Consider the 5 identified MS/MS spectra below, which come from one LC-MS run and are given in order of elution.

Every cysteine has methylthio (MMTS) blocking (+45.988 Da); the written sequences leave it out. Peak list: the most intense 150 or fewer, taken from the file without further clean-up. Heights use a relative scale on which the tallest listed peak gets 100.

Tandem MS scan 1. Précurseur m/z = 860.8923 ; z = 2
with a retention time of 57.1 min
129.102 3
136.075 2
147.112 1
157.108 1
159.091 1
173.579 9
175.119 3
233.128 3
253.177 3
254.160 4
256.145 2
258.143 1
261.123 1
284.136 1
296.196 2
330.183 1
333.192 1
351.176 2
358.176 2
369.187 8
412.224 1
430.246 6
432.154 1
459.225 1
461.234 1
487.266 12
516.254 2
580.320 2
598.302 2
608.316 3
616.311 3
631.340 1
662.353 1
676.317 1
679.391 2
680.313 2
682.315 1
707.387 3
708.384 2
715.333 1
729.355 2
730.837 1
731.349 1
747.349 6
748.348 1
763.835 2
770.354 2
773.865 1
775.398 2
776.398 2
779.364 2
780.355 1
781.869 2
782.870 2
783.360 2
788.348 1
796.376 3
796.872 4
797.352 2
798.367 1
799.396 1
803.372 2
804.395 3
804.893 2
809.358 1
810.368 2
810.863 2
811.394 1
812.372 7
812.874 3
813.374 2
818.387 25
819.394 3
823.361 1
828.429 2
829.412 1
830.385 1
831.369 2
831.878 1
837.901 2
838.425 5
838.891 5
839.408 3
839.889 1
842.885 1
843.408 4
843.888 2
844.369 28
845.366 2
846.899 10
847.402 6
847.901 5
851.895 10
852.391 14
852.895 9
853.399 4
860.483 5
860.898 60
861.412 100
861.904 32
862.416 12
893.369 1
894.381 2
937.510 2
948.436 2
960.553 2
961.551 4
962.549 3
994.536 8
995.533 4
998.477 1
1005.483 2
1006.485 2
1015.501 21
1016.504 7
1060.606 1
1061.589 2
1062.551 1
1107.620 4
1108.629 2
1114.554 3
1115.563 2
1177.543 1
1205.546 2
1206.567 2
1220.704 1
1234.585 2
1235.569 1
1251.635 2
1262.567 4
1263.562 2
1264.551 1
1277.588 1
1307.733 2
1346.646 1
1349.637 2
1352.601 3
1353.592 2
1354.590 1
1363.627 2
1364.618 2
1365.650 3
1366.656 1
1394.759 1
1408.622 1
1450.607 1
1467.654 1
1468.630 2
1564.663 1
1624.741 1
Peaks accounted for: 157.108 [y1-18] | 175.119 [y1] | 516.254 [b4] | 676.317 [y6] | 747.349 [y7] | 748.348 [y7 13C] | 843.408 [b7] | 851.895 [p-18(2+)] | 852.391 [p-17(2+)] | 852.895 [p-17(2+) 13C] | 853.399 [p-17(2+) 13C2] | 860.898 [p(2+)] | 1205.546 [y11]
Interpretation: (ac)-M(ox)KPTQAQMAPAMDSR [85%]
Modified residues: acetylation on the N-terminus and oxidation on M1; Calculated monoisotopic mass: 1719.7742 Da; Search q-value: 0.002; Protein match: Solute carrier family 25 member 34 (Slc25a34, A2ADF7)

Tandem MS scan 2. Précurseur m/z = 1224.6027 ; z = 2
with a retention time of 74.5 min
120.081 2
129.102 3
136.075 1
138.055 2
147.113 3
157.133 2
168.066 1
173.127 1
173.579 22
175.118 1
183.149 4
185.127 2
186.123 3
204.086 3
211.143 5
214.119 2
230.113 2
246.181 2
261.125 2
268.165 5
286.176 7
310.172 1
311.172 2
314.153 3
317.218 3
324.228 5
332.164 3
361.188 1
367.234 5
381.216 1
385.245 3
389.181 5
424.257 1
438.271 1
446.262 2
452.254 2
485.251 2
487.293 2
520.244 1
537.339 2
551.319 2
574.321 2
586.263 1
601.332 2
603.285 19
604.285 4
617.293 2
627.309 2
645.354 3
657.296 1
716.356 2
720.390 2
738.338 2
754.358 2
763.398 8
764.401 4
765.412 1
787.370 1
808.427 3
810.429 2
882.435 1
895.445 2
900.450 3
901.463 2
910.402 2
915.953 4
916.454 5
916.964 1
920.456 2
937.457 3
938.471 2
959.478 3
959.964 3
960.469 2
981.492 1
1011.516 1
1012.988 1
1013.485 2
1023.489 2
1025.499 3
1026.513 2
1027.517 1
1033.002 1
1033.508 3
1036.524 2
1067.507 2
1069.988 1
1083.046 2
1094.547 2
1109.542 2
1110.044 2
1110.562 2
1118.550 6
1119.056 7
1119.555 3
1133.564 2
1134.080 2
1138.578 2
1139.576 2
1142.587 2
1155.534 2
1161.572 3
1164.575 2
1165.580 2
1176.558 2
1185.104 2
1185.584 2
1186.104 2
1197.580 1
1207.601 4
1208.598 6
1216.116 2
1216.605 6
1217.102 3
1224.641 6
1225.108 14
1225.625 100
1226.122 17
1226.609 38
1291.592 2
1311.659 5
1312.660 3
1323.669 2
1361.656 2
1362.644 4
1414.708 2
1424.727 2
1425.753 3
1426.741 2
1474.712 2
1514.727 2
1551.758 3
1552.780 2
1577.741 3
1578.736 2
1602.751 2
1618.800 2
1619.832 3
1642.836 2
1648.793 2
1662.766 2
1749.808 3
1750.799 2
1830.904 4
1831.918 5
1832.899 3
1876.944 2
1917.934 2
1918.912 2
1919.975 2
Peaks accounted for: 129.102 [y1-18] | 136.075 [imm Y] | 147.113 [y1] | 186.123 [a2] | 214.119 [b2] | 310.172 [y2] | 311.172 [b3] | 381.216 [y3] | 424.257 [b4] | 452.254 [y4] | 537.339 [b5] | 551.319 [y5] | 763.398 [y7] | 764.401 [y7 13C] | 882.435 [y8-18] | 900.450 [y8] | 1012.988 [y18(2+)] | 1013.485 [y18(2+) 13C] | 1025.499 [b19-18(2+)] | 1109.542 [y20-17(2+)] | 1110.044 [y20-17(2+) 13C] | 1361.656 [y12]
Interpretation: NVPILYTASQACLQHPDVAAYK [90%]
Modified residues: only the fixed ones; Calculated monoisotopic mass: 2447.1977 Da; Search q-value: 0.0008; Protein match: Catenin alpha-1 (Ctnna1, P26231)
Probably co-isolated: AITVFSPDGHLFQVEYAQEAVK, 2+, precursor 1225.12. Ions: 185.127 [b2] | 246.181 [y2] | 286.176 [b3] | 317.218 [y3] | 385.245 [b4] | 446.262 [y4] | 574.321 [y5] | 645.354 [y6] | 937.457 [y8] | 1311.659 [y11] | 1830.904 [y16] | 1917.934 [y17]

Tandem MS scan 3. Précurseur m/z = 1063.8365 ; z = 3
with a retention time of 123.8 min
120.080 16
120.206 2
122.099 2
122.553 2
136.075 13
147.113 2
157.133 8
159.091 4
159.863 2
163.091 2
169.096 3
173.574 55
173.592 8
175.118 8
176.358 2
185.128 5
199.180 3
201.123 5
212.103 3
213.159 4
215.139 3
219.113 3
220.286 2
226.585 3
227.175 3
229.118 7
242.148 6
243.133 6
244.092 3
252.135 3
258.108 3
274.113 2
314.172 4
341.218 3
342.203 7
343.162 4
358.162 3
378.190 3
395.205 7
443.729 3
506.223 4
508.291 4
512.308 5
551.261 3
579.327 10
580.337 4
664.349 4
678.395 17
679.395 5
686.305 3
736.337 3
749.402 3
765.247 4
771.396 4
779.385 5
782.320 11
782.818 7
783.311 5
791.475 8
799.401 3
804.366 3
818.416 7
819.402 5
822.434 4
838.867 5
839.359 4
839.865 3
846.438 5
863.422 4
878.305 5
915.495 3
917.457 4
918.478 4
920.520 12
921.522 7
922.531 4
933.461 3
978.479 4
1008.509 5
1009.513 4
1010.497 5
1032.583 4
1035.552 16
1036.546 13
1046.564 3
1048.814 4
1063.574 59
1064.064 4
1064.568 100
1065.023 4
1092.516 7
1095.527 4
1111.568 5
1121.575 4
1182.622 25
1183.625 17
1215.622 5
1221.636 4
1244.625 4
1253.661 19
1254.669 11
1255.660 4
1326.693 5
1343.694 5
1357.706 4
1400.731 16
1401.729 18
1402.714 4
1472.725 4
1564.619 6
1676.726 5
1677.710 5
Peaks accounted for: 120.080 [imm F] | 136.075 [imm Y] | 157.133 [a2] | 175.118 [y1] | 185.128 [b2] | 314.172 [b3] | 341.218 [int(VALG)] | 342.203 [int(DLI)] | 358.162 [int(DEI)] | 395.205 [y3] | 508.291 [y4] | 579.327 [y5] | 678.395 [y6] | 679.395 [y6 13C] | 686.305 [b6] | 771.396 [a7] | 782.320 [b13(2+)] | 782.818 [b13(2+) 13C] | 791.475 [y7] | 799.401 [b7] | 838.867 [b14(2+)] | 920.520 [y8] | 921.522 [y8 13C] | 922.531 [y8 13C2] | 1010.497 [y17-18(2+)] | 1035.552 [y9] | 1036.546 [y9 13C] | 1182.622 [y10] | 1183.625 [y10 13C] | 1253.661 [y11] | 1254.669 [y11 13C] | 1400.731 [y12] | 1401.729 [y12 13C] | 1676.726 [b14]
Interpretation: ALEENEISEHCFDLIFAFDEIVALGYR [99%]
Modified residues: only the fixed ones; Calculated monoisotopic mass: 3188.4835 Da; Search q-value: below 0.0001; Protein match: Coatomer subunit delta (Arcn1, Q5XJY5)

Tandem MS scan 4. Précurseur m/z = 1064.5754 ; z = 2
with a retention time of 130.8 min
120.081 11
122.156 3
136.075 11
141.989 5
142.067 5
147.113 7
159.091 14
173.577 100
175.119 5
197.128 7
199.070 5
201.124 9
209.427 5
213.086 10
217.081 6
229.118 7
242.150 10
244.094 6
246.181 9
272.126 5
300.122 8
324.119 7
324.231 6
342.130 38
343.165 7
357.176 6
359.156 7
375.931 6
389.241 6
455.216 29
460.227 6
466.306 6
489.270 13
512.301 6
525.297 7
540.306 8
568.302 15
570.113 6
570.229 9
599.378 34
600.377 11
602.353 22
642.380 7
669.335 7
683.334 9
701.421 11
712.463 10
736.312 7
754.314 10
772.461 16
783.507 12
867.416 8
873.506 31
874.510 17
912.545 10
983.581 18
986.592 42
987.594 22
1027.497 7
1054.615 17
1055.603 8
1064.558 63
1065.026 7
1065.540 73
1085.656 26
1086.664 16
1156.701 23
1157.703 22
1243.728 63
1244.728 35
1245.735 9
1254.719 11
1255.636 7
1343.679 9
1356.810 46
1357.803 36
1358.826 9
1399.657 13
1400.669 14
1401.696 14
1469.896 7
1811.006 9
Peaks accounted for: 147.113 [y1] | 199.070 [b2-18] | 217.081 [b2] | 246.181 [y2] | 300.122 [b3-18] | 324.119 [int(PDE-18)] | 342.130 [int(PDE)] | 357.176 [int(LQD)] | 455.216 [int(PDEL)] | 489.270 [y4] | 568.302 [int(PDELL)] | 602.353 [y5] | 701.421 [y6] | 772.461 [y7] | 867.416 [b8-18] | 873.506 [y8] | 874.510 [y8 13C] | 986.592 [y9] | 987.594 [y9 13C] | 1085.656 [y10] | 1086.664 [y10 13C] | 1156.701 [y11] | 1157.703 [y11 13C] | 1243.728 [y12] | 1244.728 [y12 13C] | 1245.735 [y12 13C2] | 1255.636 [b12] | 1356.810 [y13] | 1357.803 [y13 13C] | 1469.896 [y14] | 1811.006 [y17]
Interpretation: DTTPDELLSAVLTAVLQDVK [99%]
Modified residues: none; Calculated monoisotopic mass: 2127.1311 Da; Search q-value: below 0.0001; Protein match: 3-ketoacyl-CoA thiolase B, peroxisomal (Acaa1b, Q8VCH0)

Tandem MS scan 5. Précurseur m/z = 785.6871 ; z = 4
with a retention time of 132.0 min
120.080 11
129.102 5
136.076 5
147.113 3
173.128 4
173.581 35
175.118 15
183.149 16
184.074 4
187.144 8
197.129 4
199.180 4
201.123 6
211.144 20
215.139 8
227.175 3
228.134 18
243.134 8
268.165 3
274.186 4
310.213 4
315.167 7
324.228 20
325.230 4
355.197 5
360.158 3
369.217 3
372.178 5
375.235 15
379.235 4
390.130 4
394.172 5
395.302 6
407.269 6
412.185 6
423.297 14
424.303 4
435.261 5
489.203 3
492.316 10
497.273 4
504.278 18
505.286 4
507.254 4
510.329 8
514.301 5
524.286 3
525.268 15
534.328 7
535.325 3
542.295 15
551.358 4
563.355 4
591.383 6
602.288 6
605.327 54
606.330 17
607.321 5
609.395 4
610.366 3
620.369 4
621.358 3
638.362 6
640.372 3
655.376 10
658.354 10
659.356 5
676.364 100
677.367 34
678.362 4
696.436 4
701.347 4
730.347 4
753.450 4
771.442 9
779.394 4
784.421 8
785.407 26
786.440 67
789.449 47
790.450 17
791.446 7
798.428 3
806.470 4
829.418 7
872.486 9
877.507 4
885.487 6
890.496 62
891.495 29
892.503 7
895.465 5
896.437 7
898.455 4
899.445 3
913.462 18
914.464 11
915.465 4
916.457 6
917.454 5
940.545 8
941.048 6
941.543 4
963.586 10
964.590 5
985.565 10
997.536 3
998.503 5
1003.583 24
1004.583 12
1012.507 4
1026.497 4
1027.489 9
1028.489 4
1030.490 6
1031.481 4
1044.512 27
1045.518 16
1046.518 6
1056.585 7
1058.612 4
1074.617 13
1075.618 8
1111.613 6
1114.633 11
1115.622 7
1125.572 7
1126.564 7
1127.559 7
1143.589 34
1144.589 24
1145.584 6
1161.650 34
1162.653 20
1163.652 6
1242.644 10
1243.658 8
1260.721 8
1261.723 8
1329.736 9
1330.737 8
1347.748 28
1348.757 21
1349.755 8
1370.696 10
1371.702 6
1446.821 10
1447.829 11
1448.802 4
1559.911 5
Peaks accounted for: 173.128 [int(IS-28)] | 175.118 [y1] | 183.149 [int(PL-28)] | 187.144 [int(LT-28)] | 197.129 [int(LT-18)] | 199.180 [int(IL-28)] | 201.123 [int(IS)] | 211.144 [int(PL)] | 215.139 [int(LT)] | 227.175 [int(IL)] | 228.134 [b3] | 243.134 [int(LE)] | 274.186 [y2] | 315.167 [b4] | 324.228 [int(PLL)] | 325.230 [int(PLL) 13C] | 360.158 [int(EMV)] | 372.178 [int(LEE)] | 375.235 [y3] | 412.185 [b5-17] | 423.297 [int(PLLV)] | 424.303 [int(PLLV) 13C] | 489.203 [int(EEMV)] | 504.278 [y4] | 505.286 [y4 13C] | 510.329 [int(PLLVS)] | 514.301 [a6] | 524.286 [b6-18] | 525.268 [b6-17] | 542.295 [b6] | 605.327 [y5] | 606.330 [y5 13C] | 609.395 [int(PLLVSV)] | 655.376 [b7] | 658.354 [y6-18] | 659.356 [y6-18 13C] | 676.364 [y6] | 677.367 [y6 13C] | 771.442 [y7-18] | 789.449 [y7] | 790.450 [y7 13C] | 791.446 [y7 13C2] | 872.486 [y8-18] | 890.496 [y8] | 891.495 [y8 13C] | 892.503 [y8 13C2] | 895.465 [b9-18] | 896.437 [b9-17] | 913.462 [b9] | 914.464 [b9 13C] | 915.465 [b9 13C2] | 940.545 [y18-18(2+)] | 941.048 [y18-18(2+) 13C] | 941.543 [y18-18(2+) 13C2] | 985.565 [y9-18] | 1003.583 [y9] | 1004.583 [y9 13C] | 1026.497 [b10-18] | 1027.489 [b10-17] | 1028.489 [b10-17 13C] | 1044.512 [b10] | 1045.518 [b10 13C] | 1046.518 [b10 13C2] | 1074.617 [y10] | 1075.618 [y10 13C] | 1125.572 [b11-18] | 1161.650 [y11] | 1162.653 [y11 13C] | 1163.652 [y11 13C2] | 1242.644 [b12] | 1243.658 [b12 13C] | 1260.721 [y12] | 1261.723 [y12 13C] | 1329.736 [y13-18] | 1330.737 [y13-18 13C] | 1347.748 [y13] | 1348.757 [y13 13C] | 1349.755 [y13 13C2] | 1370.696 [b13] | 1371.702 [b13 13C] | 1446.821 [y14] | 1447.829 [y14 13C] | 1559.911 [y15]
Interpretation: GGISNILEEMVVQPLLVSVSALTLATETVR [99%]
Modified residues: none; Calculated monoisotopic mass: 3138.7210 Da; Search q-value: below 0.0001; Protein match: T-complex protein 1 subunit delta (Cct4, P80315)

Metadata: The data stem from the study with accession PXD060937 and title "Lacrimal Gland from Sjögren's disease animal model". Sample organism: Mus musculus. Lacrimal glands lysed in 8 M urea buffer, sonicated; 200 µg protein digested with trypsin/Lys-C on S-Trap; nanoLC (C18, 120 min gradient) on Orbitrap Fusion, DDA top-20 HCD, label-free quantitation. Sample details: material: lacrimal gland; strain: NOR/LtJ (NOD-derived); health: Sjögren's disease model (dry eye); time: 38 weeks of age; extract: urea lysate, S-Trap tryptic digest. enzyme=trypsin. Instrument and fragmentation method: Orbitrap Fusion ETD, HCD.